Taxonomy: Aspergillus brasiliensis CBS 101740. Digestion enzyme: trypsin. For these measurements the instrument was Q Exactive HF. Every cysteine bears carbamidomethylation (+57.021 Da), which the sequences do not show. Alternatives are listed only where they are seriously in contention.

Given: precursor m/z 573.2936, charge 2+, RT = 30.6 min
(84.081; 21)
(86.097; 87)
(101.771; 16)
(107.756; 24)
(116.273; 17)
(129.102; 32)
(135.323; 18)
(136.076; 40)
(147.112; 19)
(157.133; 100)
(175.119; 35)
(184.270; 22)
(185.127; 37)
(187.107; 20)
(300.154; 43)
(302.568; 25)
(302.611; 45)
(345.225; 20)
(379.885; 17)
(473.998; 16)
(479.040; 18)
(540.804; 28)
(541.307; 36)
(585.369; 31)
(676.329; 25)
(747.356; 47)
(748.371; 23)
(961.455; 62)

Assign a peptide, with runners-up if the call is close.
AIDVATDDVAR, firm, 99%

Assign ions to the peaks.
mz,ion
86.097,imm(L/I)
157.133,a2
175.119,y1
185.127,b2
300.154,b3
345.225,y3
676.329,y6
747.356,y7
961.455,y9

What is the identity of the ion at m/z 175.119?
At m/z 175.119 the ion is y1, which denotes the last residue (R), charge 1+.

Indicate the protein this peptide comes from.
Glutaredoxin domain-containing protein (ASPBRDRAFT_67469, A0A1L9UD44), residues 39 to 49.

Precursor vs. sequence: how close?
The calculated m/z equals 573.2935; accordingly, the error equals +0.2 ppm.

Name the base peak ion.
m/z 157.133 = a2; the first 2 residues (AI), charge 1+, minus CO.